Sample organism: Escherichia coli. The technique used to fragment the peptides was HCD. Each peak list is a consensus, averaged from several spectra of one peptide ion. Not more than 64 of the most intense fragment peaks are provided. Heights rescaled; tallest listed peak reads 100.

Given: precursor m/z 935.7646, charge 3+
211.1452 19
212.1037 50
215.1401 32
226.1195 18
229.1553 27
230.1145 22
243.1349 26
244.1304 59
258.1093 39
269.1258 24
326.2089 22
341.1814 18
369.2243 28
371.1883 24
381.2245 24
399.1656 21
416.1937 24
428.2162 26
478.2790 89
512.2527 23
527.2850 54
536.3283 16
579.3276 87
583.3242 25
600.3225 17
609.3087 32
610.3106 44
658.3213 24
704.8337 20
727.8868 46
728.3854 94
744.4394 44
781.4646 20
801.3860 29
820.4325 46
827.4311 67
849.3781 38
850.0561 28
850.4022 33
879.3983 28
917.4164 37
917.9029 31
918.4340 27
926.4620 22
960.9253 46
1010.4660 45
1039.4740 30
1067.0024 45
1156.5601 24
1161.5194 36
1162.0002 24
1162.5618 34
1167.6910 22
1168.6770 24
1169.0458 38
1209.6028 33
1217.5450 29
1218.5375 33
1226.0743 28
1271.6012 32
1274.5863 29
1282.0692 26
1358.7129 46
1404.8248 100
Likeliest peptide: AADPNGFLVYFSDHGEEVYDTPPHK
How sure: 0.99
Molecular formula: C128H177N31O41
Bonds covered: 12 of 24
Order not shown by the fragments: A1-D3, G6-F7, F11-D13, G15-D20, P23-K25
Fragment ions:
211.1452 19 unassigned
212.1037 50 unassigned
215.1401 32 unassigned
226.1195 18 unassigned
229.1553 27 unassigned
230.1145 22 a3
243.1349 26 unassigned
244.1304 59 unassigned
258.1093 39 b3
269.1258 24 internal PNG
326.2089 22 unassigned
341.1814 18 unassigned
369.2243 28 unassigned
371.1883 24 unassigned
381.2245 24 y3
399.1656 21 unassigned
416.1937 24 internal PNGF
428.2162 26 unassigned
478.2790 89 y4
512.2527 23 unassigned
527.2850 54 unassigned
536.3283 16 unassigned
579.3276 87 y5
583.3242 25 unassigned
600.3225 17 unassigned
609.3087 32 unassigned
610.3106 44 unassigned
658.3213 24 unassigned
704.8337 20 y12++
727.8868 46 unassigned
728.3854 94 unassigned
744.4394 44 unassigned
781.4646 20 unassigned
801.3860 29 unassigned
820.4325 46 unassigned
827.4311 67 unassigned
849.3781 38 unassigned
850.0561 28 y22+++
850.4022 33 y22+++ isotope
879.3983 28 y15++
917.4164 37 unassigned
917.9029 31 unassigned
918.4340 27 unassigned
926.4620 22 unassigned
960.9253 46 y16++
1010.4660 45 y17++
1039.4740 30 unassigned
1067.0024 45 y18++
1156.5601 24 unassigned
1161.5194 36 unassigned
1162.0002 24 unassigned
1162.5618 34 unassigned
1167.6910 22 unassigned
1168.6770 24 unassigned
1169.0458 38 y20++
1209.6028 33 unassigned
1217.5450 29 y21-NH3++
1218.5375 33 unassigned
1226.0743 28 y21++
1271.6012 32 y11
1274.5863 29 y22++
1282.0692 26 unassigned
1358.7129 46 unassigned
1404.8248 100 unassigned